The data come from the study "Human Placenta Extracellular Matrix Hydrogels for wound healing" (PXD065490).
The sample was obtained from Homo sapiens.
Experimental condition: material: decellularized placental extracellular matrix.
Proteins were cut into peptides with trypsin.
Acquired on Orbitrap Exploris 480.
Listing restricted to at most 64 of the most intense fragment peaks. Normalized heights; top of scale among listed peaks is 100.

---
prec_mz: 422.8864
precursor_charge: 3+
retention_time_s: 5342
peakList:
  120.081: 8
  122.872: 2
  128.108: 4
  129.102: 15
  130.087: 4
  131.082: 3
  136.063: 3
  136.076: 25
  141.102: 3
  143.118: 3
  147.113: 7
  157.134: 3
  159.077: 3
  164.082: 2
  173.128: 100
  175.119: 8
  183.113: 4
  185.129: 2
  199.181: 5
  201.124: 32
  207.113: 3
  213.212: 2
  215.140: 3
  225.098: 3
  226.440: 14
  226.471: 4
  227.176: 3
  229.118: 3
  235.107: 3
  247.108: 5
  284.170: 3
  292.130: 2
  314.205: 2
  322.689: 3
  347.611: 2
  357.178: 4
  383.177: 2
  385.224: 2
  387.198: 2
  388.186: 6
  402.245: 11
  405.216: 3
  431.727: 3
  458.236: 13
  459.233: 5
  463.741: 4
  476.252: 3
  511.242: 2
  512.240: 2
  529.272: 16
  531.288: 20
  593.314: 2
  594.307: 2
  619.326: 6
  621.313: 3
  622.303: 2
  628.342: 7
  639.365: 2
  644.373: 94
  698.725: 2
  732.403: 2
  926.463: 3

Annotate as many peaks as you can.
136.076 immonium Y; 529.272 y5; 129.102 y1-H2O; 458.236 y4; 628.342 y6; 147.113 y1; 388.186 b3-NH3; 130.087 y1-NH3; 284.170 y2; 476.252 b4; 431.727 y8++; 405.216 b3; 621.313 b5-H2O; 292.130 b2; 512.240 y5-NH3; 387.198 b3-H2O

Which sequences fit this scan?
  QYLAYVASSHK, very high, 99%

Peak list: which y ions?
y1, y2, y4, y5, y6 and y8.

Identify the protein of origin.
Myosin-9 (MYH9, P35579), residues 189 to 199.